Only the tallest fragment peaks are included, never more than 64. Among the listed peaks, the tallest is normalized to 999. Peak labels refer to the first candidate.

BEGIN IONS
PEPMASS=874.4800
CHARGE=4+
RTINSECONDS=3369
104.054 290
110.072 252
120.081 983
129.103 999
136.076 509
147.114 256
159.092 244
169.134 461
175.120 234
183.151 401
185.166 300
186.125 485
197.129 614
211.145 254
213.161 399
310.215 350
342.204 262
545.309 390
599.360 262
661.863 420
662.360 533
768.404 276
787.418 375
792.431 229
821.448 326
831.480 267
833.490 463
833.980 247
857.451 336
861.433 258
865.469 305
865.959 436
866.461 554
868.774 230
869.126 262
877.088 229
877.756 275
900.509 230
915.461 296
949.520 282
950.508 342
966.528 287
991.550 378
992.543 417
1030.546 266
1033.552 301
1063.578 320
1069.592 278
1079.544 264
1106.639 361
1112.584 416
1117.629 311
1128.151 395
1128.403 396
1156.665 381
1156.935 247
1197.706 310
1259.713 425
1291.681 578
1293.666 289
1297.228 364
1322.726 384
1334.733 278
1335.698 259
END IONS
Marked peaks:
129.103	y1-H2O
120.081	imm. F
662.360	y12(2+) 13C
136.076	imm. Y
661.863	y12(2+)
1112.584	y10
545.309	y6
1322.726	y12
821.448	y8
104.054	imm. M
949.520	y9
1334.733	y26(2+)
1030.546	b22(2+)
147.114	y1
ID: LGANAMLGVSLATARAASSFLGLPLYQYLGGVNAK - toss-up, 60%; else none of these - toss-up, 40%
Precursor neutral mass: 3493.891 Da

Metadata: Species in the dataset: Nitratidesulfovibrio vulgaris str. Hildenborough and Methanococcus maripaludis S2. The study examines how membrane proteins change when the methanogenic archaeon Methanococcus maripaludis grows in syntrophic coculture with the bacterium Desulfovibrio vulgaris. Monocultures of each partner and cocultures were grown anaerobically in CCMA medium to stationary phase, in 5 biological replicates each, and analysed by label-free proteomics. Sample conditions: material: whole cells; medium: CCMA medium, anaerobic, 37 °C; time: stationary phase. The peptides result from digestion with trypsin. Run on Orbitrap Exploris 480, fragmented with HCD.